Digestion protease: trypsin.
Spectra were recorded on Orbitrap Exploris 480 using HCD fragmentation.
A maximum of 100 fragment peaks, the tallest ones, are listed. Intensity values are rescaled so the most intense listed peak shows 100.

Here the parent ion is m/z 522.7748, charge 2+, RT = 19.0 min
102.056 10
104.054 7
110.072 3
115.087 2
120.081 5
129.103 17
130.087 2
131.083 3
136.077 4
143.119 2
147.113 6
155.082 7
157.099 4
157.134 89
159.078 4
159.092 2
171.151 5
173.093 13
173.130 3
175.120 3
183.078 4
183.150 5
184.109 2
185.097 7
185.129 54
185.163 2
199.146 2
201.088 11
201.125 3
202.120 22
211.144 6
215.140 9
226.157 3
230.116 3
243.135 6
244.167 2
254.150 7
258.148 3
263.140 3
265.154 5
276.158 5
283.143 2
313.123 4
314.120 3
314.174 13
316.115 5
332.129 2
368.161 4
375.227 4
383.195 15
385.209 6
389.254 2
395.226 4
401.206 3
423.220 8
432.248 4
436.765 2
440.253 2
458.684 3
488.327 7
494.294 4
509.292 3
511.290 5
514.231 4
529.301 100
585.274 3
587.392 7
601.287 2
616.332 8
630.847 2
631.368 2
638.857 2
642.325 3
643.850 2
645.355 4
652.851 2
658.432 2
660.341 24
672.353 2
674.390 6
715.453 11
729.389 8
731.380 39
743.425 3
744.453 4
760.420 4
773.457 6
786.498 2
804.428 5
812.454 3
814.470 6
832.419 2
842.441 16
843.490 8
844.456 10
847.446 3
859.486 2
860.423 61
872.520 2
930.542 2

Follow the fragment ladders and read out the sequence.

The precursor m/z of 522.7748 at charge 2+ translates to a neutral mass of 1043.535 Da.

Start at 19.018 (water plus a proton) and follow the y series from the C-terminus:
y1 147.113: +128.095 = K
y2 276.158: +129.045 = E
y3 375.227: +99.069 = V
y4 432.248: +57.021 = G
y5 529.301: +97.053 = P
y6 660.341: +131.040 = M
y7 731.380: +71.039 = A
y8 860.423: +129.043 = E
Subtracting the last y ion from MH+: 184.12 = a gap, perhaps A + L/I

Here is the b series, read from the N-terminus and starting from a proton (1.007):
b2 185.129: +184.122 = a gap, perhaps A + L/I
b3 314.174: +129.045 = E
b4 385.209: +71.035 = A

That gives [184.122]EAMPGVEK; these steps do not settle the rest.

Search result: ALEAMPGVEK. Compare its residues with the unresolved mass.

AL weighs 184.121, for the gap of 184.122.
Peptide mass: 1043.532 Da (calculated).

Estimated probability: 0.99
Annotated peaks:
147.113	y1
276.158	y2
375.227	y3
432.248	y4
529.301	y5
265.154	y5++
660.341	y6
731.380	y7
860.423	y8
185.129	b2
314.174	b3
385.209	b4
129.103	y1-H2O
130.087	y1-NH3
258.148	y2-H2O
511.290	y5-H2O
642.325	y6-H2O
157.134	a2
155.082	PG internal
157.099	GV internal
173.093	EA-CO internal
183.078	EA-H2O internal
201.088	EA internal
215.140	LE-CO internal
243.135	LE internal
254.150	PGV internal
314.120	EAM-H2O internal
332.129	EAM internal
383.195	PGVE internal
102.056	immonium E
104.054	immonium M